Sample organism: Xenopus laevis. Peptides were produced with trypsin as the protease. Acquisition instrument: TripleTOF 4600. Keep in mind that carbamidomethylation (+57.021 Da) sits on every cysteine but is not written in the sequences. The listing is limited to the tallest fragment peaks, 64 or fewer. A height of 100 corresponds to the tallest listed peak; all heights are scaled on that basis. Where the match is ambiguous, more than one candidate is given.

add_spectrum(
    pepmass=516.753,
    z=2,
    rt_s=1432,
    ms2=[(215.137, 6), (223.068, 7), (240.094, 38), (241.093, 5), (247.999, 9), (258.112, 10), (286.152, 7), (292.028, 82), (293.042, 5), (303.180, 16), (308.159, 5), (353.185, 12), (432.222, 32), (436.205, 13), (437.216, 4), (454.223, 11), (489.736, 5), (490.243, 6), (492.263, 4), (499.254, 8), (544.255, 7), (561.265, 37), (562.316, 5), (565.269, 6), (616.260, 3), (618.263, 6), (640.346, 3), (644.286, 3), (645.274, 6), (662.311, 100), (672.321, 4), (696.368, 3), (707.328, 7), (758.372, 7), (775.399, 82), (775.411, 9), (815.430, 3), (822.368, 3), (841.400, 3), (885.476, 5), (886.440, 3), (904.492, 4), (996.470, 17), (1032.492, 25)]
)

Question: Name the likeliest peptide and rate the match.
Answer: EQLTEEQR (0.99)

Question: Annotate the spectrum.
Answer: 258.112 [b2]; 286.152 [y2-NH3]; 303.180 [y2]; 353.185 [b3-H2O]; 432.222 [y3]; 561.265 [y4]; 662.311 [y5]; 758.372 [y6-NH3]; 775.399 [y6]; 886.440 [y7-NH3]

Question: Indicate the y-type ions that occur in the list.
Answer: y2, y3, y4, y5 and y6.

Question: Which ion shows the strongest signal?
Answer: That's y5 at m/z 662.311, in other words the last 5 residues (TEEQR), charge 1+.

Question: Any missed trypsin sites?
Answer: None.

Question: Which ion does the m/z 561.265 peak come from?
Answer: Ion y4 is the peak at m/z 561.265: the last 4 residues (EEQR), charge 1+.